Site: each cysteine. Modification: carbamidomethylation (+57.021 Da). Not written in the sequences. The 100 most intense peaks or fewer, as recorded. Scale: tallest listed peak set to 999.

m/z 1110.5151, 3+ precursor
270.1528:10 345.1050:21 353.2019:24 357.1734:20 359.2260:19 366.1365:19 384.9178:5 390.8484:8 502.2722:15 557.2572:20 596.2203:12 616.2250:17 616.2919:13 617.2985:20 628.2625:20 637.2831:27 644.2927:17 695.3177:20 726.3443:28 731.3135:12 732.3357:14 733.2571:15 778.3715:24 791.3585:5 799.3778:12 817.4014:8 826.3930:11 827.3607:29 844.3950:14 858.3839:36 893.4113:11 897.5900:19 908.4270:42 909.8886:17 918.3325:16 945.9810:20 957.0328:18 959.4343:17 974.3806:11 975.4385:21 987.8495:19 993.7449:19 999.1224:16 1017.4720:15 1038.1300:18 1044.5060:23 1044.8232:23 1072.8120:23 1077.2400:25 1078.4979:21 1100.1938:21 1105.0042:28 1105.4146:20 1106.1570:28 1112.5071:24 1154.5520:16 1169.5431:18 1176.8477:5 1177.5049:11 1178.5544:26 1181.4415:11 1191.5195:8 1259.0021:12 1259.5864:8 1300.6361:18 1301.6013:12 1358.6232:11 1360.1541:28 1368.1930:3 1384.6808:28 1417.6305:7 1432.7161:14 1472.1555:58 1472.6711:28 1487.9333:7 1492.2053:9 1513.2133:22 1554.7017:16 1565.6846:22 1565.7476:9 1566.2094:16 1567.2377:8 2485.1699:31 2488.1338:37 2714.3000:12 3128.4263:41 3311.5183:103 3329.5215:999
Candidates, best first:
- VTSVNDDIMESPLLTCICEMISSTNEDKK (prob. 0.90)
Mods: only the fixed ones
Elemental formula: C136H229N35O53S4
Calculated monoisotopic mass: 3328.5183 Da
Precursor mass error: +1.6 ppm
Intensity explained: 47%
Cleavages seen: 8 of 28
From protein: Fibrous sheath-interacting protein 2 (Fsip2, A2ARZ3)
Protein's organism: Mus musculus
Observed mass: 3328.523 Da
Order not shown by the fragments: V1-V4, N5-D6, E10-S11, P12-C16, I17-I21, S22-K29
Peak identities: {"908.4270": "y8+", "1554.7017": "y13+", "1472.1555": "y25++", "616.2919": "b6+", "731.3135": "b7+", "844.3950": "b8+", "975.4385": "b9+", "1191.5195": "b11+", "1105.0042": "y19-NH3++", "1169.5431": "y20-NH3++", "826.3930": "b8-H2O+", "827.3607": "b8-NH3+", "3329.5215": "parent+"}

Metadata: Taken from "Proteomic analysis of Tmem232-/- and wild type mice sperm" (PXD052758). Sample origin: Mus musculus. Experimental condition: material: sperm from caudal epididymis; time: 8 weeks old; multiplexed genotypes: Tmem232 knockout and wild type. Digestion protease: trypsin. Spectra were acquired on timsTOF Pro. The software merged each recognised isotope cluster into one peak at charge 1.